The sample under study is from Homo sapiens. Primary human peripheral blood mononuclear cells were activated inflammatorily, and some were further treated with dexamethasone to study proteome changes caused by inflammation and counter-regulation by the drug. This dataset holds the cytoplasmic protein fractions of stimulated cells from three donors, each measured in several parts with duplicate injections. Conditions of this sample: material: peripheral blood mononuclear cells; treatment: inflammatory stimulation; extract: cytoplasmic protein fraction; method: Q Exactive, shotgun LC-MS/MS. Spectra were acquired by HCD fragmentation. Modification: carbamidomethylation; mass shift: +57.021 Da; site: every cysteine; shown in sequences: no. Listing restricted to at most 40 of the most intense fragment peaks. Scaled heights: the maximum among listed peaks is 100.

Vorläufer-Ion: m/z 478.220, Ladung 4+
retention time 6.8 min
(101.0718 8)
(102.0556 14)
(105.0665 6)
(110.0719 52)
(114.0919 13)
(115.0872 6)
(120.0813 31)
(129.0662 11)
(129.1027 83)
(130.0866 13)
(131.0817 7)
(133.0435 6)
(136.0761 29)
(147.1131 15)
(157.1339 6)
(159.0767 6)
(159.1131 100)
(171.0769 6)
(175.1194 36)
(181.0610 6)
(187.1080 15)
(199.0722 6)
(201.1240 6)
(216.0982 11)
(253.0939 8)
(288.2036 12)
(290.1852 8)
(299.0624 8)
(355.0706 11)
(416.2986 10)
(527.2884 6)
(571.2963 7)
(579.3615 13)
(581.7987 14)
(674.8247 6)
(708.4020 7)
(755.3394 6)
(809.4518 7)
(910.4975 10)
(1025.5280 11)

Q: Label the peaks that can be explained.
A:
102.0556 → imm. E
110.0719 → imm. H
133.0435 → imm. C(cam)
136.0761 → imm. Y
159.1131 → a2
175.1194 → y1
187.1080 → b2
201.1240 → int. VT
216.0982 → int. TN
253.0939 → int. HD
288.2036 → y2
290.1852 → y4++
416.2986 → y3
579.3615 → y4
581.7987 → y9++
674.8247 → y11++
708.4020 → y5
809.4518 → y6
910.4975 → y7
1025.5280 → y8

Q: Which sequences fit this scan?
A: {"SVTNCGEHDTTEYKLR": 0.90}

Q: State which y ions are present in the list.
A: y1, y2, y3, y4, y5, y6, y7, y8, y9 and y11.

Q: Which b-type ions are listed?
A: b2.

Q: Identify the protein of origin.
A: Tyrosine-protein phosphatase non-receptor type 6 (PTPN6, P29350), residues 378 to 393.